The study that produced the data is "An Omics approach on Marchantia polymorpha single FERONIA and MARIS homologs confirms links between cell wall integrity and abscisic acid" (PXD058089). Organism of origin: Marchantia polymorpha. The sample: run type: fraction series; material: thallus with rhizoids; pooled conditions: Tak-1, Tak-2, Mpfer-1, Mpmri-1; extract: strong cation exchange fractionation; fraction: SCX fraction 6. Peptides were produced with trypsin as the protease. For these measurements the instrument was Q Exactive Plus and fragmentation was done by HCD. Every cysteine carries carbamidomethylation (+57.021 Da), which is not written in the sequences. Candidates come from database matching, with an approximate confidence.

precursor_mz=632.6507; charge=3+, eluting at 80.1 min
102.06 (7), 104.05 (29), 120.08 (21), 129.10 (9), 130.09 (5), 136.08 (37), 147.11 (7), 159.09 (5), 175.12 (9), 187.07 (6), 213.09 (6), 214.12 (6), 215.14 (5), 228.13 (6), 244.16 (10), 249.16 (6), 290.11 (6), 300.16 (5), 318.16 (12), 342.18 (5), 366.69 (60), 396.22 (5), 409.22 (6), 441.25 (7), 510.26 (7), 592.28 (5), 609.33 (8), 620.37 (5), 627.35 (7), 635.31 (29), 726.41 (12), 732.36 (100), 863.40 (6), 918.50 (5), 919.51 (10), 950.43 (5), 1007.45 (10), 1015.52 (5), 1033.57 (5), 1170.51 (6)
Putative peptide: AGVNVSVVYGSMPPEAYR
Assignment confidence: near certain
Molecular formula: C84H130N22O26S
Error: +2.9 ppm
Intensity explained: 75%
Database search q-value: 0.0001
Protein match: coproporphyrinogen oxidase (AXG93_1615s1590, A0A176VWI0)
Protein positions: 167-184
Ion assignments:
- 732.36: y6
- 366.69: y6(2+)
- 136.08: imm(Y)
- 104.05: imm(M)
- 635.31: y5
- 318.16: y5(2+)
- 726.41: b8
- 1007.45: y9
- 175.12: y1
- 609.33: b7-H2O
- 627.35: b7
- 510.26: b6-H2O
- 441.25: b5
- 102.06: imm(E)
- 409.22: y3
- 228.13: b3
- 214.12: int. VN
- 863.40: y7
- 1170.51: y10
- 950.43: y8
- 1015.52: b11-H2O
- 342.18: b4